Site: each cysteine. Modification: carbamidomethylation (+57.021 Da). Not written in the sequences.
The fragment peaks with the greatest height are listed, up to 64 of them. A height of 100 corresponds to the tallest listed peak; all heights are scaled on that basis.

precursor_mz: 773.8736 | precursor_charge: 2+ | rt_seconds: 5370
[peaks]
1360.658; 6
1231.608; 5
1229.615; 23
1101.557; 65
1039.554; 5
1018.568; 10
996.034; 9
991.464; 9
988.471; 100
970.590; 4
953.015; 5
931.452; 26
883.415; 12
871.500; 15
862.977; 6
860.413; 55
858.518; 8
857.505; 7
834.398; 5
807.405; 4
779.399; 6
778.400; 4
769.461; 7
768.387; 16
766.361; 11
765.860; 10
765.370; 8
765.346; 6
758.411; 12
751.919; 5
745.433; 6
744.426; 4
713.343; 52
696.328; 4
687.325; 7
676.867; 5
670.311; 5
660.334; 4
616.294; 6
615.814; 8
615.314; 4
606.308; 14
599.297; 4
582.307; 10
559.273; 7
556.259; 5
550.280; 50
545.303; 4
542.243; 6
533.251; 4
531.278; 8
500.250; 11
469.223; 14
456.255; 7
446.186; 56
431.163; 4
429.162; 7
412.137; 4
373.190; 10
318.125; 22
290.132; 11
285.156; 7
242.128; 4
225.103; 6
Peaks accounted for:
290.132 a2
318.125 b2
373.190 int. MQL
429.162 b3-NH3
446.186 b3
531.278 a4
533.251 y4-NH3
542.243 b4-NH3
550.280 y4
559.273 b4
615.314 y10^2
616.294 b5
687.325 b6
713.343 y5
834.398 b7
860.413 y6
931.452 y7
988.471 y8
1101.557 y9
1229.615 y10
1360.658 y11
Interpretation: WMQLGAFYPFMR (confident, 99%)
Modified residues: none; Calculated monoisotopic mass: 1545.7261 Da; Precursor error: +4.2 ppm; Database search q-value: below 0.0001; Residues the ladder does not order: P9-R12

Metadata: Source species: Adineta vaga. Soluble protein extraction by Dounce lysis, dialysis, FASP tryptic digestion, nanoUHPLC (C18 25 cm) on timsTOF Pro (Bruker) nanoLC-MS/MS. The sample: material: whole animal soluble protein extract. Protein cleavage by trypsin. Acquisition instrument: timsTOF Pro.